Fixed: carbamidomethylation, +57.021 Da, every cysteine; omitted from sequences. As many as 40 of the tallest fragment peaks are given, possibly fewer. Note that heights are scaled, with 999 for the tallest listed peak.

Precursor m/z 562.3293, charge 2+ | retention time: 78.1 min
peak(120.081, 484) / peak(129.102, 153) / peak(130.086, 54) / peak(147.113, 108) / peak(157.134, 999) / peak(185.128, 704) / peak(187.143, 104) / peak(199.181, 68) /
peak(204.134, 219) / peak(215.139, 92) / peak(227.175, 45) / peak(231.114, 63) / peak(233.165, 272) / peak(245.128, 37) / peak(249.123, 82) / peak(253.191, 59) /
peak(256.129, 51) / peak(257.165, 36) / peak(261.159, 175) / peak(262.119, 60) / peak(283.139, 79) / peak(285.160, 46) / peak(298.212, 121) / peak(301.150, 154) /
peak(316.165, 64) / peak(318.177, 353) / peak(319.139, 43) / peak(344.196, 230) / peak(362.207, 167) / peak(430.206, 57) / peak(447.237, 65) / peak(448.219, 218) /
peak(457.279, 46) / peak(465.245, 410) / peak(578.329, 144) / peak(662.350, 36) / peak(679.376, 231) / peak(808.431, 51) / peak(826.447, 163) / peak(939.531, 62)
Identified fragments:
y1 +K: 147.11
y2 +G: 204.13
y3 +N: 318.18
y4 +F: 465.25
y5 +I: 578.33
y6 +T: 679.38
y7 +F: 826.45
y8 +L: 939.53
b2 +AL: 185.13
b3 +L: 298.21
y1-H2O: 129.10
y1-NH3: 130.09
y3-NH3: 301.15
y4-H2O: 447.24
y4-NH3: 448.22
y6-NH3: 662.35
y7-H2O: 808.43
a2: 157.13
internal-TI-CO: 187.14
internal-LL-CO: 199.18
internal-TI: 215.14
internal-LL: 227.18
internal-FT-H2O: 231.11
internal-LF-CO: 233.17
internal-FT: 249.12
internal-LF: 261.16
internal-FN: 262.12
internal-FNG: 319.14
internal-LFT-H2O: 344.20
internal-LFT: 362.21
immonium F: 120.08
Possible identities:
1. ALLFTIFNGK (0.99)
PTMs: none
Precursor error: +0.3 ppm
Explained intensity: 93%
Bond coverage: 8 of 9
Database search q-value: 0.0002
Taxon: Treponema denticola
Neutral mass: 1122.644 Da
Order taken from the database: A1-L2

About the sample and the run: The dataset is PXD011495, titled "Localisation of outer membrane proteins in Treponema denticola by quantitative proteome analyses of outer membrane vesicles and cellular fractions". This one is from Treponema denticola ATCC 35405. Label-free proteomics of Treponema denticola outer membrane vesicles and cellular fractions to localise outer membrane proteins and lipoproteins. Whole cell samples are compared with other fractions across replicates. Conditions of this sample: strain: ATCC 35405. Proteins were subjected to digestion with trypsin. For these measurements the instrument was Q Exactive.